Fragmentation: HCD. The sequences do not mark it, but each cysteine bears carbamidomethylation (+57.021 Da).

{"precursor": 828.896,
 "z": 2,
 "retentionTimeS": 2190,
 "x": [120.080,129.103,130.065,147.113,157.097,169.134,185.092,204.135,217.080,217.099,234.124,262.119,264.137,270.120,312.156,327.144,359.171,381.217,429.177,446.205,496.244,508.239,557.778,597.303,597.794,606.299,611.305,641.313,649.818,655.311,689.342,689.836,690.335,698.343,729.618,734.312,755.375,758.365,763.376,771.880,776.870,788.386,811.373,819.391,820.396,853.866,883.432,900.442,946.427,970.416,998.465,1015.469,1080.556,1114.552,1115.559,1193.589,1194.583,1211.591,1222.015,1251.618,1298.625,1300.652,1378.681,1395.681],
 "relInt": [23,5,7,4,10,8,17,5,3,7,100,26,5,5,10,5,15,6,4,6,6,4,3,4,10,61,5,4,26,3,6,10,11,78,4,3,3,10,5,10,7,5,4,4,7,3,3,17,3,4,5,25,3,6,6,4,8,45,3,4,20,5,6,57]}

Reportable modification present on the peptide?
No modification to report.

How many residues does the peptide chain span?
A total of 15 residues.

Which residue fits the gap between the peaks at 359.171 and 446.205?
That is a gap of 87.034, so it matches serine (S) (residue mass 87.032).

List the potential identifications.
NFPSPVDAAFRQGHN
Estimated probability: 99%

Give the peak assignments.
120.08 imm(F)
157.10 int PS-CO
185.09 int PS
234.12 a2
262.12 b2
270.12 y2
312.16 int PVD
327.14 y3
359.17 b3
429.18 b4-NH3
446.21 b4
496.24 int PSPVD
508.24 y9 2+
557.78 y10 2+
597.30 y11-H2O 2+
597.79 y11-NH3 2+
606.30 y11 2+
611.31 y5
641.31 y12-NH3 2+
649.82 y12 2+
689.34 y13-H2O 2+
689.84 y13-NH3 2+
690.34 y13-NH3 2+ M+1
698.34 y13 2+
758.37 y6
763.38 y14-NH3 2+
771.88 y14 2+
811.37 b8-NH3
820.40 p-NH3 2+
900.44 y8
1015.47 y9
1114.55 y10
1115.56 y10 M+1
1193.59 y11-H2O
1194.58 y11-NH3
1211.59 y11
1298.63 y12
1395.68 y13